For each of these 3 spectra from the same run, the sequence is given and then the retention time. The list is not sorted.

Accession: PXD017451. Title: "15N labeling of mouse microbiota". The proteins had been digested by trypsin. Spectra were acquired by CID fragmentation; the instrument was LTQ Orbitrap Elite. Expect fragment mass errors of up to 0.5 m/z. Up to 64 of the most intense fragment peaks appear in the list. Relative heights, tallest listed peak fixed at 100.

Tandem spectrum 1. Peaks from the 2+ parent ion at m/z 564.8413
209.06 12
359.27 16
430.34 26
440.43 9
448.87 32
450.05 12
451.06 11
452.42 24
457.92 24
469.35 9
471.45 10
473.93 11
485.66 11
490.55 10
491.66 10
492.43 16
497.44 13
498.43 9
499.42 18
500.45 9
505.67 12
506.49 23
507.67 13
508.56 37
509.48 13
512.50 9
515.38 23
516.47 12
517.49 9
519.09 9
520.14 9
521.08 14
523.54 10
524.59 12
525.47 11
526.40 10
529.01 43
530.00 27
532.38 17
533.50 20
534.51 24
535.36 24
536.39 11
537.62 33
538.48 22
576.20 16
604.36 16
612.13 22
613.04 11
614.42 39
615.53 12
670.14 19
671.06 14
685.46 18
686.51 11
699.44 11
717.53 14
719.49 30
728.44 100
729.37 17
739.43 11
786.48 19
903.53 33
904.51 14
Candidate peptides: {"ITQTAALAAIR": "confident, 99%"}
Peak annotations: 359.27 y3 | 430.34 y4 | 457.92 y9++ | 508.56 y10++ | 515.38 b5 | 614.42 y6 | 615.53 y6 iso1 | 685.46 y7 | 699.44 b7 | 786.48 y8
Recorded at 41.8 min

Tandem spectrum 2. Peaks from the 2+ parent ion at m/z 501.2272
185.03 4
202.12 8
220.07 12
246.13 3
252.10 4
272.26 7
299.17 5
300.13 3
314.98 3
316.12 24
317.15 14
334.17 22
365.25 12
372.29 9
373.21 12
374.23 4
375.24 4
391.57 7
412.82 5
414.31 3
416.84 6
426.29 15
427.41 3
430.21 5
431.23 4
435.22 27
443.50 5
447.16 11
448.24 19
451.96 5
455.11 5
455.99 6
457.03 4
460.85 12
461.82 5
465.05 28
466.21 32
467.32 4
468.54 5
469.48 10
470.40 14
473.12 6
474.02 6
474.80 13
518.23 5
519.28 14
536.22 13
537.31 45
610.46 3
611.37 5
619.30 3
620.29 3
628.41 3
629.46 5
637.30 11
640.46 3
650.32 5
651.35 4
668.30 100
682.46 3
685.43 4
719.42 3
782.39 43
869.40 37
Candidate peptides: {"HNLTAMNSN": "confident, 99%"}
Peak annotations: 202.12 y2-H2O | 220.07 y2 | 252.10 b2 | 316.12 y3-H2O | 334.17 y3 | 365.25 b3 | 435.22 b8++ | 447.16 y4-H2O | 448.24 b4-H2O | 465.05 y4 | 466.21 b4 | 467.32 b4 iso1 | 518.23 y5-H2O | 519.28 b5-H2O | 536.22 y5 | 537.31 b5 | 619.30 y6-H2O | 637.30 y6 | 650.32 b6-H2O | 668.30 b6 | 782.39 b7 | 869.40 b8
Recorded at 8.9 min

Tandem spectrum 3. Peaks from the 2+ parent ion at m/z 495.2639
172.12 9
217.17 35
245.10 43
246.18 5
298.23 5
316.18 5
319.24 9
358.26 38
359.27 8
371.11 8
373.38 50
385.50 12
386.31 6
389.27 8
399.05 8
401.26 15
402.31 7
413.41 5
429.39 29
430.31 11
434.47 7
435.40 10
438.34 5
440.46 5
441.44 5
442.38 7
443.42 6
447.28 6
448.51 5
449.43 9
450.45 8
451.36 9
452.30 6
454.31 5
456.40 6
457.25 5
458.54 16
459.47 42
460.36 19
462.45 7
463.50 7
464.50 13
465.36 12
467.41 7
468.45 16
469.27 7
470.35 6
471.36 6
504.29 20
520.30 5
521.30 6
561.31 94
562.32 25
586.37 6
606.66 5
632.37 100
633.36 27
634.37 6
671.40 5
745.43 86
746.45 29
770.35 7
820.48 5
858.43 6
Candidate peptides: {"MLLAGGQGSR": "confident, 99%"}
Peak annotations: 217.17 a2 | 245.10 b2 | 319.24 y3 | 358.26 b3 | 359.27 b3 iso1 | 373.38 y8++ | 401.26 a4 | 429.39 b4 | 430.31 b4 iso1 | 447.28 y4 | 504.29 y5 | 561.31 y6 | 562.32 y6 iso1 | 632.37 y7 | 633.36 y7 iso1 | 671.40 b7 | 745.43 y8 | 746.45 y8 iso1 | 858.43 y9
Recorded at 18.7 min